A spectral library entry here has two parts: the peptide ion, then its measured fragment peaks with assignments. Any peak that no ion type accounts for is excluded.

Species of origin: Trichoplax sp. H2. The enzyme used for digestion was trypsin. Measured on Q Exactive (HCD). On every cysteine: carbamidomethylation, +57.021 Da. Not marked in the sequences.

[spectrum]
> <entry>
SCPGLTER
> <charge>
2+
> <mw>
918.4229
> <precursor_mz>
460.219
mz           rel. int.    assignment
70.0658      70           Imm-P
74.0606      6            Imm-T
84.0449      23           Imm-E-H2O
86.0968      100          Imm-L/I
102.0552     13           Imm-E
129.1118     3            Imm-R
133.0426     4            Imm-C(cam)
175.1187     42           y1
220.0744     33           a2
248.0696     66           b2
336.6863     63           y6++
405.2090     6            y3
575.3141     28           y5
672.3652     95           y6
Est. probability: 98%

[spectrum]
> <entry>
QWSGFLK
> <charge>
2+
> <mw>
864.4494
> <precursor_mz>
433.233
mz           rel. int.    assignment
84.0447      14           Imm-Q-NH3
84.0811      29           Imm-K-NH3
86.0968      100          Imm-L/I
101.0712     13           a1
120.0808     33           Imm-F
129.1022     35           y1-H2O
130.0861     24           y1-NH3
147.1128     42           y1
159.0916     8            Imm-W
242.1866     3            y2-H2O
260.1965     17           y2
292.1287     9            int SGF
297.1340     2            b2-H2O
298.1177     11           b2-NH3
407.2644     3            y3
424.2247     36           precursor-H2O++
441.1861     4            b4-H2O
464.2851     12           y4
551.3165     25           y5
588.2538     4            b5-H2O
Est. probability: 99%

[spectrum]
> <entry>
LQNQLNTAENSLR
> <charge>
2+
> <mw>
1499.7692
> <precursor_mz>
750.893
mz           rel. int.    assignment
175.1184     21           y1
225.1234     23           b2-NH3
242.1496     79           b2
243.1088     16           int QN
288.2017     14           y2
339.1671     16           b3-NH3
356.1931     24           b3
618.3210     17           y5
689.3592     18           y6
790.3943     20           y7
904.4385     79           y8
1017.5297    42           y9
1259.6223    100          y11
Est. probability: 99%

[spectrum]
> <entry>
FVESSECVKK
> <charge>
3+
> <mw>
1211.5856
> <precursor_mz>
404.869
mz           rel. int.    assignment
60.0451      7            Imm-S
72.0814      59           Imm-V
84.0450      7            Imm-E-H2O
84.0813      16           Imm-K-NH3
102.0553     14           Imm-E
120.0809     100          Imm-F
129.1023     19           y1-H2O
130.0862     9            y1-NH3
133.0431     3            Imm-C(cam)
147.1129     13           y1
189.0870     5            int ES-CO
199.0712     6            int ES-H2O
201.1233     7            int VE-CO
217.0821     3            int ES
219.1490     35           a2
229.1179     4            int VE
247.1441     2            b2
257.1964     3            y2-H2O
275.2070     5            y2
323.1730     1            y5-H2O++
374.2777     1            y3
419.2102     4            y7++
474.7268     4            y8-H2O++
534.3073     3            y4
Est. probability: 99%